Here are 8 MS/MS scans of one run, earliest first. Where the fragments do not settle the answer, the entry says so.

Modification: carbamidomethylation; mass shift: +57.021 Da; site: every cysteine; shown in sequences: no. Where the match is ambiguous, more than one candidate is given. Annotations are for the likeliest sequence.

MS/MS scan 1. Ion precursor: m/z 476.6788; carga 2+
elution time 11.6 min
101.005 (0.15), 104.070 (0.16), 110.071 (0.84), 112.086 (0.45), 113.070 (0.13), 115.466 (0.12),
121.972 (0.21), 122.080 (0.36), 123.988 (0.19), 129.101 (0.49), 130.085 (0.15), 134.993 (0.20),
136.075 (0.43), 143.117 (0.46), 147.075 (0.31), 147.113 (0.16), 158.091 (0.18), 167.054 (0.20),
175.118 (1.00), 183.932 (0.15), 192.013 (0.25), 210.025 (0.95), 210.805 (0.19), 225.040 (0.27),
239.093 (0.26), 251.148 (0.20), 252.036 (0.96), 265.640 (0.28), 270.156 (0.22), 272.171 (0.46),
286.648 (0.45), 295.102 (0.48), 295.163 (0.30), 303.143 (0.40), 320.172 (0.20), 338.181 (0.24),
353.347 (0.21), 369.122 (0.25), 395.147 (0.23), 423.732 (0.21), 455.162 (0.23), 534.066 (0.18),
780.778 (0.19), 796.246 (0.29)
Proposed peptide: unassigned

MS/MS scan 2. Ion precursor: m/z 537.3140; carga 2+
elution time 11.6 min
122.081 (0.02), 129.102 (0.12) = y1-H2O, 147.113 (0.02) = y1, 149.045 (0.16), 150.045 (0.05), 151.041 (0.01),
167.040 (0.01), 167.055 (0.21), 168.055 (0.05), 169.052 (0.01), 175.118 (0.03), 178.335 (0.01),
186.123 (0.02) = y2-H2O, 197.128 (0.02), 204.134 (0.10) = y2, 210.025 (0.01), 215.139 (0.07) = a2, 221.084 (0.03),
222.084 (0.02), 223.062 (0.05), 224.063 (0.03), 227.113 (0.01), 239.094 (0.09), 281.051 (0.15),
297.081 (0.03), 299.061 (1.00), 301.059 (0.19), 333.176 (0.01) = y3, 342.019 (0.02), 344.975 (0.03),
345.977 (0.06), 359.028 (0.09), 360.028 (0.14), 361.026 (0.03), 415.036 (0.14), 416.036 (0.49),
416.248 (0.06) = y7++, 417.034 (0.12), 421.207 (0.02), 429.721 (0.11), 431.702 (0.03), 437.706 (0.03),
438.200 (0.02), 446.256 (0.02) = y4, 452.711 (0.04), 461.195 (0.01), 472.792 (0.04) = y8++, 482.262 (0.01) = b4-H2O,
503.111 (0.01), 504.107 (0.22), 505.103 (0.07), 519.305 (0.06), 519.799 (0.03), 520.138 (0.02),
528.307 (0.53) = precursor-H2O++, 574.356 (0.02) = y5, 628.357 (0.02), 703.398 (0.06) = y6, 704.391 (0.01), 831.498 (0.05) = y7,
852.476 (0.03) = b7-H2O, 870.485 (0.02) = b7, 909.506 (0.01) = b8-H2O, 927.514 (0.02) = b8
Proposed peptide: EIKEKLEGK
Chance of being right: 99%
Intensity explained: 23%
Bonds covered: 8 of 8
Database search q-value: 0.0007

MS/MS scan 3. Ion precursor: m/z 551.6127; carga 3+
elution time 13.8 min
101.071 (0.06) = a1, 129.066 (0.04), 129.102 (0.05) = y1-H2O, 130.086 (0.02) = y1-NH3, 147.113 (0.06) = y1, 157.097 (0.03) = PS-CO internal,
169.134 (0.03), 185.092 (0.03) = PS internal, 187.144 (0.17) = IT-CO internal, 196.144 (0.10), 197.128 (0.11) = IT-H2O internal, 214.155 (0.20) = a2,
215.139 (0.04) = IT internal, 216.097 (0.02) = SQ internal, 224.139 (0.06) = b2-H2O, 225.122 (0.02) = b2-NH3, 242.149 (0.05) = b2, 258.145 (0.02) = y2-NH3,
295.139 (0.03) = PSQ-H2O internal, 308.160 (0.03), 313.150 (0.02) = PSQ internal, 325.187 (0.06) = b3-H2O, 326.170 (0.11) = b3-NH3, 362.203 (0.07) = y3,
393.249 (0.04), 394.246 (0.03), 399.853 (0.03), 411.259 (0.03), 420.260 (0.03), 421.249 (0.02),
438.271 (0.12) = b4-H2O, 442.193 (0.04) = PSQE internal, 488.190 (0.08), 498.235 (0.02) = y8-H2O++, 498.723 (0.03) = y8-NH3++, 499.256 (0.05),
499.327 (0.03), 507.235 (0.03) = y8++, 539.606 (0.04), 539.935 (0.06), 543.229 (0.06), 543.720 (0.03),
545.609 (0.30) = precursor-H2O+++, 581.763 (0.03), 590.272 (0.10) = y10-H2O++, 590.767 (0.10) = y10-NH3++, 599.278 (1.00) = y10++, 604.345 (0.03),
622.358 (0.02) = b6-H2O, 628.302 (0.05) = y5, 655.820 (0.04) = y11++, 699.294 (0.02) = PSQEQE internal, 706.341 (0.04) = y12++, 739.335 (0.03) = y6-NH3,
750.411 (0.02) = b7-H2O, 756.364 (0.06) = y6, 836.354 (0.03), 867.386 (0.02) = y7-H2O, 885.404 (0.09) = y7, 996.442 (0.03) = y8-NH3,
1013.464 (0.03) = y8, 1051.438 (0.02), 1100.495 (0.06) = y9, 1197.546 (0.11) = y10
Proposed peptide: QITIPSQEQEHSQK
Chance of being right: 99%
Intensity explained: 81%
Bonds covered: 10 of 13
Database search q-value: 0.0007

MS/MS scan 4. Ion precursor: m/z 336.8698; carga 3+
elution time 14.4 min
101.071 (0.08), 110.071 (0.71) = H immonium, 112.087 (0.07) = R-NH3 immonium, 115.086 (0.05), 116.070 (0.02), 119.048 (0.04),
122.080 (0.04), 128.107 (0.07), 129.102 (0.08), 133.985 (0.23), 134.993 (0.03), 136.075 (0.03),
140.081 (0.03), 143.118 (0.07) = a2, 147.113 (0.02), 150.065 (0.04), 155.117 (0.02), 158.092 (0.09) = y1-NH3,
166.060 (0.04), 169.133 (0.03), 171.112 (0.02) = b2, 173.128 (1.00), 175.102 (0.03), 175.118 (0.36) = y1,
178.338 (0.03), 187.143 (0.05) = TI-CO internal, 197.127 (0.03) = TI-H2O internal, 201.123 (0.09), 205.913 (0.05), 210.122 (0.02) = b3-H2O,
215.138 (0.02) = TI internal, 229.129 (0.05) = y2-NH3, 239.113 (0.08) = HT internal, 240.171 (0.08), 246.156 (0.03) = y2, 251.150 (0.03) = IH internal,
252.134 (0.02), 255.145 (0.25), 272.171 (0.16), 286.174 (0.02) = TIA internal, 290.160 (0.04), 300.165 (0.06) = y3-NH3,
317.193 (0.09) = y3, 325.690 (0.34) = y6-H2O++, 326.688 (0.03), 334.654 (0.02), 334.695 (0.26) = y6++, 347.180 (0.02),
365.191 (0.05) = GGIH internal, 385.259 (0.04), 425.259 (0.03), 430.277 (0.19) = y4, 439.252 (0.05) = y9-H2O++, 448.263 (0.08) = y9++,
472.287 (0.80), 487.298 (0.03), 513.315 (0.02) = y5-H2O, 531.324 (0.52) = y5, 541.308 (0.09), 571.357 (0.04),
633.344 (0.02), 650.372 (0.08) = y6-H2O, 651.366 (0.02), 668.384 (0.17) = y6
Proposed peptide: LGGIHTIAAR
Chance of being right: 99%
Intensity explained: 49%
Bonds covered: 8 of 9
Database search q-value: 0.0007

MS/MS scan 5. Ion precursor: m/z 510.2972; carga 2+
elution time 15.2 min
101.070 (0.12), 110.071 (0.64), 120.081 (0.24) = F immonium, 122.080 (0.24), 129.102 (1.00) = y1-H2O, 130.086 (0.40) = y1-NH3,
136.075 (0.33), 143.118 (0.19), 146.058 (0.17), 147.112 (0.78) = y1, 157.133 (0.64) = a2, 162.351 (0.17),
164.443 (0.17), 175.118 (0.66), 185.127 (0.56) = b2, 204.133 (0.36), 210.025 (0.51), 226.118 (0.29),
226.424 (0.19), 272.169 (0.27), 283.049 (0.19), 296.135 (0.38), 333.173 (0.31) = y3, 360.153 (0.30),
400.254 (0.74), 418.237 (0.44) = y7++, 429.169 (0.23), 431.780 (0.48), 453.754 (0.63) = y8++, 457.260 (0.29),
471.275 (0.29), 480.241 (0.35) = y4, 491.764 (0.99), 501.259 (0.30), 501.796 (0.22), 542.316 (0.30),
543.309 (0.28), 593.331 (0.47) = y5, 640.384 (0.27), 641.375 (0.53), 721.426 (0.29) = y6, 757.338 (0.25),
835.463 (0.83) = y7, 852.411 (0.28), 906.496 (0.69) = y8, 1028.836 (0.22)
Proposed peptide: IANKLFGEK
Chance of being right: 99%
Intensity explained: 41%
Bonds covered: 7 of 8
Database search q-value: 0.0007

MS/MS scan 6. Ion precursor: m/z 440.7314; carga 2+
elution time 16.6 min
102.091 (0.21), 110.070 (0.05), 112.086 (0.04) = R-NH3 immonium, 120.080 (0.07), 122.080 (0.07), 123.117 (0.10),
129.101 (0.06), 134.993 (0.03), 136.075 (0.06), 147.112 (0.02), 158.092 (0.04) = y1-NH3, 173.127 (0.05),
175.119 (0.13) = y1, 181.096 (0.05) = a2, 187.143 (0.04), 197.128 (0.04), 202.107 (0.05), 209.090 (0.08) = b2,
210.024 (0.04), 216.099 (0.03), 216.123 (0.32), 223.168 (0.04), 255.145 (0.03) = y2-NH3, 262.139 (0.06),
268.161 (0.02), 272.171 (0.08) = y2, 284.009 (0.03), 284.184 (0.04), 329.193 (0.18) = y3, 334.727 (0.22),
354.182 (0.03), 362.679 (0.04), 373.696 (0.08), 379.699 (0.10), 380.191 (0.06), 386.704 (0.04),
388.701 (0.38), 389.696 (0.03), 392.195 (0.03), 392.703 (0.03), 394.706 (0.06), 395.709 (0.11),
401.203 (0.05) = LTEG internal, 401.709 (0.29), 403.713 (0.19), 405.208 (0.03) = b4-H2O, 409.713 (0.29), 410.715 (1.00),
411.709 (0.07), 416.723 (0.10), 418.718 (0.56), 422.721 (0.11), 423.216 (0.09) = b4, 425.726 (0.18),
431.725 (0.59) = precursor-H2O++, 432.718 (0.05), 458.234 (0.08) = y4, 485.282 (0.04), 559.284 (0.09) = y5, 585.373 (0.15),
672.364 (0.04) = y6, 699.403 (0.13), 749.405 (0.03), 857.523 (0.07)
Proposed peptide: [-17.0265]-QPLTEGPR
Chance of being right: 99%
Intensity explained: 21%
Bonds covered: 6 of 7
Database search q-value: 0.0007

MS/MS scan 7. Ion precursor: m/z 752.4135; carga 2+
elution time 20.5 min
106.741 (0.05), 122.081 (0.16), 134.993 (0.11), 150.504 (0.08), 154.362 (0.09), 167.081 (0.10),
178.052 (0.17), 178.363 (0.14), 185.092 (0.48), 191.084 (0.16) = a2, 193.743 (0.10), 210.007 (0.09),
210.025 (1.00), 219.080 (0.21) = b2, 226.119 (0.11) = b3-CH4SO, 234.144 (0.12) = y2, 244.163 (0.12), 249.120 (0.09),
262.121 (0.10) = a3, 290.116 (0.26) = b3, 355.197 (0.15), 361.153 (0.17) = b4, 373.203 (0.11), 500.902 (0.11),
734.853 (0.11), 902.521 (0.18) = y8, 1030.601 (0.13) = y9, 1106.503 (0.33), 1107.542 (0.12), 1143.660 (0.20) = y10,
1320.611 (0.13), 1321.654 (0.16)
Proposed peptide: M[+15.9949]AAALQSNIQLISK
Chance of being right: 90%
Intensity explained: 29%
Bonds covered: 6 of 13
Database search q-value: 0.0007

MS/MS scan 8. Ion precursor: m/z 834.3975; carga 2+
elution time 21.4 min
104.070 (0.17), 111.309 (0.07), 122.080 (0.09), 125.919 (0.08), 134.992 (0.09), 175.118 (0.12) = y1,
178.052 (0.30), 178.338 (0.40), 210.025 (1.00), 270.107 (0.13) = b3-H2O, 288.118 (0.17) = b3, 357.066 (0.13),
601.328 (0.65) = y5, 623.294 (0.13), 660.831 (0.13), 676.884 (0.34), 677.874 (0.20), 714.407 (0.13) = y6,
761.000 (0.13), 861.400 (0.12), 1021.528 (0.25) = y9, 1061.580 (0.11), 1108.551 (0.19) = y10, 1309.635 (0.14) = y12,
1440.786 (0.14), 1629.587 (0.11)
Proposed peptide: [+42.0106]-TSGANSSGSYLPSEIR
Chance of being right: 90%
Intensity explained: 32%
Bonds covered: 7 of 15
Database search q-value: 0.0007

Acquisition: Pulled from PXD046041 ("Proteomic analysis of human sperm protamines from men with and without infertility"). Sampled organism(s): Homo sapiens. Sample details: material: sperm; extract: acid-extracted protamines, gel bands of protamine 1 and 2. The digestion used trypsin. Spectra were acquired on Orbitrap Fusion Lumos.